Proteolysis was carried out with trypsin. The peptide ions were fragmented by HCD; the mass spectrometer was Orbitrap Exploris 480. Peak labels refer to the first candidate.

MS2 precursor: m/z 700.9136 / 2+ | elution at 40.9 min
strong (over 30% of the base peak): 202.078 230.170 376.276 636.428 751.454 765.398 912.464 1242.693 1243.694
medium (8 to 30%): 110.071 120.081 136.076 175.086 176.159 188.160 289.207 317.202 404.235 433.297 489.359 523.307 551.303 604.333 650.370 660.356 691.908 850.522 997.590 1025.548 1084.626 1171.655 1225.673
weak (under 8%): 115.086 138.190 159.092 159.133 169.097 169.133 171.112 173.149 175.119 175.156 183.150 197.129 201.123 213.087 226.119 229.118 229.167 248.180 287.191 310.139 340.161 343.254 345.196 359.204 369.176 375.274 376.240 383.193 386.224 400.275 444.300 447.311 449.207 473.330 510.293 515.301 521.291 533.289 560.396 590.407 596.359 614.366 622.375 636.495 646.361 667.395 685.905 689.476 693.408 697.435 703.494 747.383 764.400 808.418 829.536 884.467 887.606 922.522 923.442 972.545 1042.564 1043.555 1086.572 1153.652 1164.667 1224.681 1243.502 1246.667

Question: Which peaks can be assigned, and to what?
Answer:
376.276: y(1) +K[TMT6plex]
489.359: y(2) +L
636.428: y(3) +F
751.454: y(4) +D
850.522: y(5) +V
997.590: y(6) +F
1084.626: y(7) +S
317.202: b(1) +[TMT6plex]-S
404.235: b(2) +S
551.303: b(3) +F
650.370: b(4) +V
765.398: b(5) +D
912.464: b(6) +F
1025.548: b(7) +L
386.224: b(2)-H2O
533.289: b(3)-H2O
747.383: b(5)-H2O
289.207: a(1)
376.240: a(2)
523.307: a(3)
622.375: a(4)
884.467: a(6)
691.908: p-H2O^2
120.081: imm. F
230.170: whole tag

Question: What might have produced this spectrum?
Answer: [TMT6plex]-SSFVDFLK[TMT6plex] (prob. 99%)

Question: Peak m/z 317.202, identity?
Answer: That peak, m/z 317.202, is b(1): the first residue (S), charge 1+.